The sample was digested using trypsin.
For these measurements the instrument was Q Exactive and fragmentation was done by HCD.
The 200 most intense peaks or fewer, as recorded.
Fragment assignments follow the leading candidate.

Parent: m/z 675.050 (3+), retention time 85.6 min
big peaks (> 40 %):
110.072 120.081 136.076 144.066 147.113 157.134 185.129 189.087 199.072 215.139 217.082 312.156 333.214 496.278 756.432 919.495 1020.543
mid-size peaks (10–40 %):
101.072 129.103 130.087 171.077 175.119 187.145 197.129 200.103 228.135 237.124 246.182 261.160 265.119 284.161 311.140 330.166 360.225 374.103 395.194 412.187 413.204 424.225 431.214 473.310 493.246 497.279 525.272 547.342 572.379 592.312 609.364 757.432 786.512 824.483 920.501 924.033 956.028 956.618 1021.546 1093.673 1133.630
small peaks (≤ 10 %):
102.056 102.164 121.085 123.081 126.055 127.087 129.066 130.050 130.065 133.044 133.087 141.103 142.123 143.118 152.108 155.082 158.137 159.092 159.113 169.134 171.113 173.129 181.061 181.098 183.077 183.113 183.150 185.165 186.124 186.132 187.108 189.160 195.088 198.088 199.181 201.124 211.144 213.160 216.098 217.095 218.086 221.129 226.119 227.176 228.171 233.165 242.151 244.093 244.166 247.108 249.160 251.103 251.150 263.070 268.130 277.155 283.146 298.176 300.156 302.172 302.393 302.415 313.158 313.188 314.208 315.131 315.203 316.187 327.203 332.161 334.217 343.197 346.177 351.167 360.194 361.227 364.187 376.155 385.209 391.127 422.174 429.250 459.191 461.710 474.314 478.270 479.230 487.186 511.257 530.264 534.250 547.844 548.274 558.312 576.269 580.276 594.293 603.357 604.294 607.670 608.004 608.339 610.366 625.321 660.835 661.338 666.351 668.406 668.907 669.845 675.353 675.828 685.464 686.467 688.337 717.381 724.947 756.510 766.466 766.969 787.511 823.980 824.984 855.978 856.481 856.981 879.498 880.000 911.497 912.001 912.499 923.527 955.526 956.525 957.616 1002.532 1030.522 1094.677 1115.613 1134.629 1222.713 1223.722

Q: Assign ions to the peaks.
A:
ion	m/z
Imm-Q	101.072
Imm-E	102.056
Imm-H	110.072
y1-H2O	129.103
y1-NH3	130.087
y1	147.113
a2	157.134
a2 isotope	158.137
b2	185.129
b2 isotope	186.132
y2-H2O	228.171
y2	246.182
b3	313.188
int(TLV)	314.208
int(AQD)	315.131
int(VIN)	327.203
y3-NH3	343.197
y3	360.225
y3 isotope	361.227
int(DM[Oxidation]L)	376.155
int(QDM[Oxidation])	391.127
y4	473.310
y4 isotope	474.314
y10++	547.342
y10++ isotope	547.844
y5	572.379
b12-H2O++	660.835
b12-H2O++ isotope	661.338
y12++	668.406
y12++ isotope	668.907
b12++	669.845
y6	685.464
y6 isotope	686.467
b6	688.337
b13-H2O++	717.381
y13++	724.947
y7	786.512
y7 isotope	787.511
y15-CH4SO++	823.980
y15-CH4SO++ isotope	824.483
y15-CH4SO++ 2nd isotope	824.984
y15++	855.978
y15++ isotope	856.481
y15++ 2nd isotope	856.981
y16-NH3++	911.497
y16-NH3++ isotope	912.001
y16-NH3++ 2nd isotope	912.499
y17-CH4SO++	923.527
y17-CH4SO++ isotope	924.033
y17++	955.526
y17++ isotope	956.028
y17++ 2nd isotope	956.525
y9	956.618
y9 isotope	957.616
y10	1093.673
y10 isotope	1094.677
y11	1222.713
y11 isotope	1223.722

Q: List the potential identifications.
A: IAQDM[Oxidation]LLEHGITLVINVK
Confidence: 0.99
Apparently also in the isolation window: DTLTYFIYSVK (2+), giving b2 217.082, b3 330.166, y3 333.214, b4 431.214, y4 496.278, y5 609.364, y6 756.432, y7 919.495, y8 1020.543, y9 1133.630